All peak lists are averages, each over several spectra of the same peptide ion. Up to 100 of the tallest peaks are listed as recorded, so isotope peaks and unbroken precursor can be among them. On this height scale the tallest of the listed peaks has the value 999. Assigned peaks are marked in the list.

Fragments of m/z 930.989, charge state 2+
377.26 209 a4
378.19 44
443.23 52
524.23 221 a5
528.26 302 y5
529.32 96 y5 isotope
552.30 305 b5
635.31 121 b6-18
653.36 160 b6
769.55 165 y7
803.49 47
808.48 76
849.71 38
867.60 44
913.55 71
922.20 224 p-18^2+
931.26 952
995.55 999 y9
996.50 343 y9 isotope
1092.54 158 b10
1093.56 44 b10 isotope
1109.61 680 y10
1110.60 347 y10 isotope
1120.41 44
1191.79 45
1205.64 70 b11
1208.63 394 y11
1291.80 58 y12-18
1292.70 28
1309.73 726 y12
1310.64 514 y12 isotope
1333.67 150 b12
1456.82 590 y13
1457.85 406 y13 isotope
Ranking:
1) PLGHFTVNPEIQPGAQR [confident, 99%]
Modifications: none | Molecular formula: C83H129N25O24 | Monoisotopic mass: 1859.9642 Da | Intensity explained: 83% | Bond coverage: 8 of 16 | Organism: Escherichia coli | Residues whose order the peaks leave open: P1-H4, P9-E10, P13-R17

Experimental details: In terms of species, the sample is from Escherichia coli. Spectra were acquired by HCD fragmentation. MS2 resolution: low (0.5 m/z tolerance).